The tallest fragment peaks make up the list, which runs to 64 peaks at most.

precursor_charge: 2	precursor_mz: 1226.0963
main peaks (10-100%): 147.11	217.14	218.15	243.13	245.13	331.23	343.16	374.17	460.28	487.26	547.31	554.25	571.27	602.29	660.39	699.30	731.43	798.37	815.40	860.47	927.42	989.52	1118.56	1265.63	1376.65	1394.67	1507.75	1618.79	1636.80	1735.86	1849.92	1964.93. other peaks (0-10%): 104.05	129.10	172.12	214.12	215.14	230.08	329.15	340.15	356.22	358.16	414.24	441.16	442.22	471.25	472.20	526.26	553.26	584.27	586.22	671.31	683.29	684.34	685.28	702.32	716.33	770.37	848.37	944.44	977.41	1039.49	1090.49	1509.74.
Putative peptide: MLELDNVELEFEEEALSEIAK
ID confidence: 0.99
Mods: none; Monoisotopic mass: 2450.1774 Da; Error: +0.2 ppm; Bond coverage: 19 of 20; Protein match: ATP-dependent Clp protease ATP-binding subunit ClpX (clpX, P50866); Order not fixed by the main ion series: M1-L2
Peak assignments: y14 1636.80, b3 374.17, y11 1265.63, a2 217.14, b2 245.13, y12 1394.67, y13 1507.75, y5 547.31, y10 1118.56, b7 815.40, b6-NH3 699.30, y2 218.15, y6 660.39, y15 1735.86, internal LE 243.13, y9 989.52, b7-NH3 798.37, y7 731.43, y3 331.23, y17 1964.93, y8 860.47, b5 602.29, y14-H2O 1618.79, y4 460.28, y16 1849.92, internal LDN 343.16, y1 147.11, b8-NH3 927.42, b4 487.26, y12-H2O 1376.65, b8 944.44, internal ELD 358.16, b6 716.33, internal DN 230.08, internal ELD-H2O 340.15, internal LELD 471.25, internal DNV 329.15, internal LE-CO 215.14, internal LEL 356.22, imm M 104.05, y1-H2O 129.10, internal NV 214.12, b5-H2O 584.27

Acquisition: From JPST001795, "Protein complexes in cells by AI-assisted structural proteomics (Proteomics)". The sample analysed here came from Bacillus subtilis subsp. subtilis str. 168. In-cell crosslinking mass spectrometry (DSSO crosslinker) and co-fractionation mass spectrometry were combined to identify protein–protein interactions in Bacillus subtilis 168. The interactions were then modelled with AlphaFold-Multimer. A whole-cell label-free proteome of untreated cells was used to estimate protein abundance. Digestion protease: trypsin. These spectra were measured on Q Exactive.